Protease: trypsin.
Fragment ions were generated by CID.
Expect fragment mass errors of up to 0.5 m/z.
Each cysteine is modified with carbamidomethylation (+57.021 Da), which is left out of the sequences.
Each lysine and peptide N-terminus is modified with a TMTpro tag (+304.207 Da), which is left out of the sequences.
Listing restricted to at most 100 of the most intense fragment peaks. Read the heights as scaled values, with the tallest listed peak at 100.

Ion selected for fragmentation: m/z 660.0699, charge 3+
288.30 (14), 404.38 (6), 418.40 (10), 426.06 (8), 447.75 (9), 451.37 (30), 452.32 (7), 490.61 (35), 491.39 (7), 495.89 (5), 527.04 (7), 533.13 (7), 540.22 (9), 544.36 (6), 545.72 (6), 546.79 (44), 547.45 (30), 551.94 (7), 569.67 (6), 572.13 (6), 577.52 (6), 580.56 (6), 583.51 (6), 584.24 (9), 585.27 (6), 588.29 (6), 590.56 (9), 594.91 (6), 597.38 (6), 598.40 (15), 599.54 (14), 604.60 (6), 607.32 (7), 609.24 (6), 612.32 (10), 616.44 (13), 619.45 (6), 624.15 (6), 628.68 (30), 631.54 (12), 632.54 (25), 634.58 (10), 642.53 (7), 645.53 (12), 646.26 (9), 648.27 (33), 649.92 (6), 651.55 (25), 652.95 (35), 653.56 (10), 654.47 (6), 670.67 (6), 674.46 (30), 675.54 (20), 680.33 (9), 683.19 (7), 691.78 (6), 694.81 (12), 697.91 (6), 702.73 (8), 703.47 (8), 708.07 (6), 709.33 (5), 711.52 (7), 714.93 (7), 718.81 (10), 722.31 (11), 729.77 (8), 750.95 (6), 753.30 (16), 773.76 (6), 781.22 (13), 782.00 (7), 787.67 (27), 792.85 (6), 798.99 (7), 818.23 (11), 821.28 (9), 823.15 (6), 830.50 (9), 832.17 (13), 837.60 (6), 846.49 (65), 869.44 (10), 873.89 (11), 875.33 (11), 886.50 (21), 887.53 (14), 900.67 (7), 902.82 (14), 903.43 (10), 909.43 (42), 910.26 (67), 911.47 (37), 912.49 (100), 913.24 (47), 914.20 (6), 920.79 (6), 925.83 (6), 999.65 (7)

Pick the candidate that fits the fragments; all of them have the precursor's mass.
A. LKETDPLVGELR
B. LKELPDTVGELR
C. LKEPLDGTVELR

Option B: LKELPDTVGELR.

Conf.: 0.99
Annotated peaks: y2 at 288.30, y6 at 674.46, y8 at 886.50, y9 at 999.65, y11++ at 781.22, b1 at 418.40, b3++ at 490.61, b4++ at 546.79, b6++ at 652.95, b7++ at 703.47, b8++ at 753.30, b10++ at 846.49, b11++ at 902.82, y8 isotope at 887.53